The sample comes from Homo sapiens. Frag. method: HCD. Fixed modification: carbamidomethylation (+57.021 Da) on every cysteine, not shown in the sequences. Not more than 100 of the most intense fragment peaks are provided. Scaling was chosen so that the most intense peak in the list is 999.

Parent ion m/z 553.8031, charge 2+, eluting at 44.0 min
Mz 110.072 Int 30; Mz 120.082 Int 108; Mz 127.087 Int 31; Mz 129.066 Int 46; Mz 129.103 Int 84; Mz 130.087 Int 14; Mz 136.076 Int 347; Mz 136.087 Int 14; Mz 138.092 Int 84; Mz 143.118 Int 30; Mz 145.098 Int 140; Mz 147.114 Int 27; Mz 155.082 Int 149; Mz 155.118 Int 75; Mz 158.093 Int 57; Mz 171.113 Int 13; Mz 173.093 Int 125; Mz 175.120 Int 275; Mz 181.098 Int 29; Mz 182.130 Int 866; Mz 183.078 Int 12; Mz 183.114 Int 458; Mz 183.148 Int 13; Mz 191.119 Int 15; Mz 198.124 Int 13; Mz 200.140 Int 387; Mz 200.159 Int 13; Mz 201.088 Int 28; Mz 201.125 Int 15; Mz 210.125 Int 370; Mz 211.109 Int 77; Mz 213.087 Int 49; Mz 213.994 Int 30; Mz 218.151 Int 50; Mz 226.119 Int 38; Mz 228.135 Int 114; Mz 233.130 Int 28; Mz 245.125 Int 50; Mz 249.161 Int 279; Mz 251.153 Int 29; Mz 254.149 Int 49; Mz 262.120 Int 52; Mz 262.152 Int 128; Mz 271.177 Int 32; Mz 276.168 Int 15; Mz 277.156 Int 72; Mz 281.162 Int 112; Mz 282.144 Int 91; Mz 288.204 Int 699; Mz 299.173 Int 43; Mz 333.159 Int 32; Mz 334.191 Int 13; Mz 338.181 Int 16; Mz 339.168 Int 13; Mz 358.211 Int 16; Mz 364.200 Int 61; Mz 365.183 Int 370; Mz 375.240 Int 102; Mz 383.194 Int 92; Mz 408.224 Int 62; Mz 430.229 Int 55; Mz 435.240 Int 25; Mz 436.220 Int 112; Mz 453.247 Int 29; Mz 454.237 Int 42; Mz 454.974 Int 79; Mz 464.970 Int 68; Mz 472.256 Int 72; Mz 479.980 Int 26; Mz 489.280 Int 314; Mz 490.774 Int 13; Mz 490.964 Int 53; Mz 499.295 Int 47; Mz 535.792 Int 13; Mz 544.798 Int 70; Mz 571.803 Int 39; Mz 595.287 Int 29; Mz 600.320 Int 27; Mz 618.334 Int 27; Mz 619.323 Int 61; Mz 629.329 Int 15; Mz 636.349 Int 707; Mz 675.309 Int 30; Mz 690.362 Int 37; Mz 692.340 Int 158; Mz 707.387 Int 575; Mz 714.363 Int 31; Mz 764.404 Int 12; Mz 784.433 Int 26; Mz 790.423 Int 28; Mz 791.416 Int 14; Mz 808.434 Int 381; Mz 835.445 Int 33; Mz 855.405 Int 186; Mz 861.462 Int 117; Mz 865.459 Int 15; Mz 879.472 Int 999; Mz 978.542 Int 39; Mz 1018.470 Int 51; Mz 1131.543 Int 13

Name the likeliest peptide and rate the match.
QVATAFNLSR
Conf.: 99%

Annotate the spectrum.
120.082 is imm. F; 143.118 is int(VA-CO); 145.098 is int(AT-CO); 155.082 is int(AT-H2O); 158.093 is y1-NH3; 171.113 is int(VA); 173.093 is int(AT); 175.120 is y1; 183.114 is int(LS-H2O); 200.140 is a2; 201.125 is int(LS); 210.125 is b2-H2O; 211.109 is b2-NH3; 228.135 is b2; 245.125 is y2-NH3; 262.120 is int(FN); 262.152 is y2; 271.177 is a3; 281.162 is b3-H2O; 282.144 is b3-NH3; 299.173 is b3; 333.159 is int(AFN); 358.211 is y3-NH3; 375.240 is y3; 383.194 is b4-NH3; 453.247 is b5-H2O; 472.256 is y4-NH3; 489.280 is y4; 544.798 is prec-H2O^2; 600.320 is b6-H2O; 619.323 is y5-NH3; 636.349 is y5; 690.362 is y6-NH3; 707.387 is y6; 714.363 is b7-H2O; 790.423 is y7-H2O; 808.434 is y7; 861.462 is y8-H2O; 879.472 is y8; 978.542 is y9

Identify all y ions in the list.
y1, y2, y3, y4, y5, y6, y7, y8 and y9.

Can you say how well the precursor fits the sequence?
Referenced to the computed m/z of 553.8013, the error is +3.3 ppm.